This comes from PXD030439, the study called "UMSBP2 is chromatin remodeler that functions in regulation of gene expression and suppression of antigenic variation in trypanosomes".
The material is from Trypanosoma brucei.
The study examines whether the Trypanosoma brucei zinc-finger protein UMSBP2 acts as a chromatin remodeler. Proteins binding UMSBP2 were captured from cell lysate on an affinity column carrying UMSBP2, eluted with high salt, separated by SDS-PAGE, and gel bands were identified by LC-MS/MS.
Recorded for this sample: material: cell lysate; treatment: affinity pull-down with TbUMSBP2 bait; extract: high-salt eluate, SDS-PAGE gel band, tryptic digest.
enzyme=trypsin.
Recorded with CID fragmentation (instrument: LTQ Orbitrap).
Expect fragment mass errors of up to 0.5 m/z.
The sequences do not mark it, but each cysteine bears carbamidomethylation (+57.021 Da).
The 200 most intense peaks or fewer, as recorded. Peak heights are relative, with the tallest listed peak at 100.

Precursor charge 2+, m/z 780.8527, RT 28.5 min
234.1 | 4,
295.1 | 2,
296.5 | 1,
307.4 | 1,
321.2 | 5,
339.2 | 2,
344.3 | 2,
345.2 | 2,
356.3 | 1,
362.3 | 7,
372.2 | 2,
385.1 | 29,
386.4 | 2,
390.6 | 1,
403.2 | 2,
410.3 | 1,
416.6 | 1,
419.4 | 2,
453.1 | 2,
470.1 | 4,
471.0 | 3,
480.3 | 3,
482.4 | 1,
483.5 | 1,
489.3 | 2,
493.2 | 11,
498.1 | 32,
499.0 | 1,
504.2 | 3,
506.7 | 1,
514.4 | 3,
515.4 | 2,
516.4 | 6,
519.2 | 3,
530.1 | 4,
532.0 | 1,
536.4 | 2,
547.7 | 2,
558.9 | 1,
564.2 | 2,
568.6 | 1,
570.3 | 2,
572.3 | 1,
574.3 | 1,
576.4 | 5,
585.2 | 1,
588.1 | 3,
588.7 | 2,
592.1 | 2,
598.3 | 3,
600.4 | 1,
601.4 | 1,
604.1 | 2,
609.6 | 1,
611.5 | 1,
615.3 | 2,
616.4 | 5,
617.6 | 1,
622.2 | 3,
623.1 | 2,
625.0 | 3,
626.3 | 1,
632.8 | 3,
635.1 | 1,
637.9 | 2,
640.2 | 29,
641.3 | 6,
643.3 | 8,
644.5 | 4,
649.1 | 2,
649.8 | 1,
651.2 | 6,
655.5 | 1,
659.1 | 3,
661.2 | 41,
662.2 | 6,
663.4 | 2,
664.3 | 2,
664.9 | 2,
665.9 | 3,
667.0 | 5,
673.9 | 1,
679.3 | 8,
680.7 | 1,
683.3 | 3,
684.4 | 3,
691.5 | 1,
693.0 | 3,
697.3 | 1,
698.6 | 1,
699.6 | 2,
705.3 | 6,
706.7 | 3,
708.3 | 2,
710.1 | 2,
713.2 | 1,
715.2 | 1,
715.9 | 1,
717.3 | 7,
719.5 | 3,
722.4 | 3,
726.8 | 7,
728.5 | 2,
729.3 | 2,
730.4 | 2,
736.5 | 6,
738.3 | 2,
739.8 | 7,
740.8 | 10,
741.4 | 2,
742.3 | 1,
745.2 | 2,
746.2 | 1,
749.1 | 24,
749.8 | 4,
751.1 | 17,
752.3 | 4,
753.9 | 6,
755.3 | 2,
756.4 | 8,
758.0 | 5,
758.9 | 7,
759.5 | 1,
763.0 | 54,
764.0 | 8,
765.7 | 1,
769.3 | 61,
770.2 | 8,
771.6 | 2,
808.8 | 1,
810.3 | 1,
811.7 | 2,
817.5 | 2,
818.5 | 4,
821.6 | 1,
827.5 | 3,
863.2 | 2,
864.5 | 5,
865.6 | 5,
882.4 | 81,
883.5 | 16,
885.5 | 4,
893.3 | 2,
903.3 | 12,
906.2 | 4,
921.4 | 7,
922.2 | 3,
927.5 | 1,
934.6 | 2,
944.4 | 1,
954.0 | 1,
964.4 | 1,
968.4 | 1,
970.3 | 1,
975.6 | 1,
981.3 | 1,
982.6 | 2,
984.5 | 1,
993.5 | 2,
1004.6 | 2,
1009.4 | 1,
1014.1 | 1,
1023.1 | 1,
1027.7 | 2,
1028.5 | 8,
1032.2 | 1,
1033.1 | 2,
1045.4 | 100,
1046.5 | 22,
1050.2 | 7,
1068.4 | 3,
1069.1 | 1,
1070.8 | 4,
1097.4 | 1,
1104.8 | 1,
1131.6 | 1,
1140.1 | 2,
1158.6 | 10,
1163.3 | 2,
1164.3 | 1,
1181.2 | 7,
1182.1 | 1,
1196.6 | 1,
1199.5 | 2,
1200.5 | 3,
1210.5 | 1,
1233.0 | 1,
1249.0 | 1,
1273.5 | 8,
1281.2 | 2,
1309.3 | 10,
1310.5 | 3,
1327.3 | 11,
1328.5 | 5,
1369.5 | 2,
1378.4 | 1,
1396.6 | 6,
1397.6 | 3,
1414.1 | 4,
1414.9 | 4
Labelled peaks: 234.1 y2 +SK; 362.3 y3 +Q; 493.2 y4 +M; 640.2 y5 +M[Oxidation]; 769.3 y6 +E; 882.4 y7 +L; 1045.4 y8 +Y; 1158.6 y9 +L; 1273.5 y10 +D; 679.3 b6; 921.4 b8 +LE; 1068.4 b9 +M[Oxidation]; 1327.3 b11 +MQ; 344.3 y3-H2O; 622.2 y5-H2O; 385.1 b4-H2O; 498.1 b5-H2O; 661.2 b6-H2O; 903.3 b8-H2O; 1396.6 b12-H2O; 499.0 b5-H2O isotope; 641.3 y5 isotope; 662.2 b6-H2O isotope; 770.2 y6 isotope; 883.5 y7 isotope; 922.2 b8 isotope; 1046.5 y8 isotope; 1328.5 b11 isotope
Best candidate: EGTDLYLEM[Oxidation]MQSK [0.99]
Elemental formula: C65H105N15O25S2 | Mass error: +3.9 ppm | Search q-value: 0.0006 | Source protein: ATP synthase subunit beta, mitochondrial (Tb427.03.1380, Q9GPE9) | Protein's organism: Trypanosoma brucei | Measured neutral mass: 1559.691 Da | Stretches of unproven order: E1-T3, S12-K13